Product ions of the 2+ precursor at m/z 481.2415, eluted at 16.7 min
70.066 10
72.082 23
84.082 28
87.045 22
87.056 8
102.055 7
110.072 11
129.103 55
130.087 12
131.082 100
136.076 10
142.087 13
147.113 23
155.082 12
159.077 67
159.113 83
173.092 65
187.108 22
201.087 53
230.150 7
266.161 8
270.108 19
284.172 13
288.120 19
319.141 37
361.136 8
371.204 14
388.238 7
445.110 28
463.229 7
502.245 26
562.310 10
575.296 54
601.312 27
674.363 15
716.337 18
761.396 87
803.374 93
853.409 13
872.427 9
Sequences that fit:
1. AESVGAKHY	very high
PTMs: none
Precursor error: +2.0 ppm
Bond coverage: 4 of 8
Taxon: Homo sapiens
Observed mass: 960.468 Da
Order taken from the database: A1-E2, G5-K7, H8-Y9
Peak annotations: 72.082 = Imm-V | 84.082 = Imm-K-NH3 | 102.055 = Imm-E | 110.072 = Imm-H | 136.076 = Imm-Y | 173.092 = a2 | 201.087 = b2 | 270.108 = b3-H2O | 288.120 = b3 | 319.141 = y2 | 575.296 = y5 | 674.363 = y6 | 761.396 = y7 | 872.427 = y8-H2O
Probable second peptide in the scan: SASDVMSHK (2+, m/z 481.22): 147.113 = y1 | 159.077 = b2 | 284.172 = y2 | 361.136 = b4 | 371.204 = y3 | 502.245 = y4 | 601.312 = y5 | 716.337 = y6 | 803.374 = y7

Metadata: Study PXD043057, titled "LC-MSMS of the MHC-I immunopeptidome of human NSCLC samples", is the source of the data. Origin (species): Homo sapiens. Recorded for this sample: material: lung tumor tissue; clinical group: non-small cell lung carcinoma; extract: MHC class I immunoprecipitation (W6/32), eluted peptides. Keep in mind that nobody digested this sample with a protease before measuring it. The instrument in this experiment was orbitrap.